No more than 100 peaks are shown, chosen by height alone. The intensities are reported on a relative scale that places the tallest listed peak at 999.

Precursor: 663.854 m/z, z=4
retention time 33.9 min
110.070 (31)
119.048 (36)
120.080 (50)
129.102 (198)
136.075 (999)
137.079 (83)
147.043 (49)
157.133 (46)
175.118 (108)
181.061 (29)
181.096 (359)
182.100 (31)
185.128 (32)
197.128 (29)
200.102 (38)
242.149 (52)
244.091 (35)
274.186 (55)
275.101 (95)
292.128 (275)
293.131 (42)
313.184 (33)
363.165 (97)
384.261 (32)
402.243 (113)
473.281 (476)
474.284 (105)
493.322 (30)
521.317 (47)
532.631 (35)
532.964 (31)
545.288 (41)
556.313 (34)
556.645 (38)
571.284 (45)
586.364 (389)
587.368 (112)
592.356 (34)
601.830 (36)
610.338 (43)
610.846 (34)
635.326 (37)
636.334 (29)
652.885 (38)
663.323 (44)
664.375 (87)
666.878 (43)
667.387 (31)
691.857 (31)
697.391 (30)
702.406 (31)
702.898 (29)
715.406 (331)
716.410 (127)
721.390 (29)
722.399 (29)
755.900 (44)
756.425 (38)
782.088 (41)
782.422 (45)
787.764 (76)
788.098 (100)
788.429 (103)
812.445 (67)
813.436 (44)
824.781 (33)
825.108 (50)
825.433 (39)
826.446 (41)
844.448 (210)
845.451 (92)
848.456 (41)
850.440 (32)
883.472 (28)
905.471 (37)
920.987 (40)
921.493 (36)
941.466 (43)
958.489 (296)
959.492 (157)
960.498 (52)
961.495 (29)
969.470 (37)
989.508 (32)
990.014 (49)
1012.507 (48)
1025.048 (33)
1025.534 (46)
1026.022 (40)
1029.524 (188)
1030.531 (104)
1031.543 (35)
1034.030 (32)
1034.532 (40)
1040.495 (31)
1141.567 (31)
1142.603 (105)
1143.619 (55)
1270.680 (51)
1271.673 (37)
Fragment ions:
- immonium Y, 136.075
- y4, 473.281
- y5, 586.364
- y6, 715.406
- y8, 958.489
- b2, 292.128
- y7, 844.448
- y9, 1029.524
- y8 iso1, 959.492
- y6 iso1, 716.410
- y3, 402.243
- y5 iso1, 587.368
- y1, 175.118
- y10, 1142.603
- y4 iso1, 474.284
- y9 iso1, 1030.531
- y21³⁺ iso2, 788.429
- y21³⁺ iso1, 788.098
- b3, 363.165
- b2-NH3, 275.101
- y7 iso1, 845.451
- immonium Y iso1, 137.079
- y21³⁺, 787.764
- b7, 812.445
- y2, 274.186
- internal LQ, 242.149
- y8 iso2, 960.498
- y11, 1270.680
- y17²⁺ iso1, 990.014
- b9, 1012.507
- internal AL-CO, 157.133
- b10²⁺, 571.284
- b13²⁺, 755.900
- y8-NH3, 941.466
- b2 iso1, 293.131
- y7-H2O, 826.446
- y16²⁺, 920.987
- b18²⁺ iso1, 1034.532
- y13²⁺, 756.425
- internal QA, 200.102
- b11²⁺, 635.326
- y11 iso1, 1271.673
- y16²⁺ iso1, 921.493
- internal NE, 244.091
- y9 iso2, 1031.543
- y18²⁺, 1025.048
- internal QAL, 313.184
- y17²⁺, 989.508
- internal ALKA, 384.261
- internal AL, 185.128
- b18²⁺, 1034.030
- immonium H, 110.070
- b10, 1141.567
- y6-H2O, 697.391
- y8 iso3, 961.495
- b8, 883.472
Assignment: YQALKAHAEEKLQLANEEIAQVR
Estimated confidence: near certain, 99%
Elemental formula: C116H190N34O37
Cleavages seen: 20 of 22
Species: Homo sapiens
Stretches of unproven order: Y1-Q2, L4-K5

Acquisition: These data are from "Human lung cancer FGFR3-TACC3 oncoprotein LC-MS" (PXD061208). organism=Homo sapiens. Sample conditions: strain: A549; material: cell lysate immunoprecipitate; extract: anti-FLAG immunoprecipitation. The digesting enzyme was trypsin. Mass spectrometer Orbitrap Exploris 480, fragmentation HCD.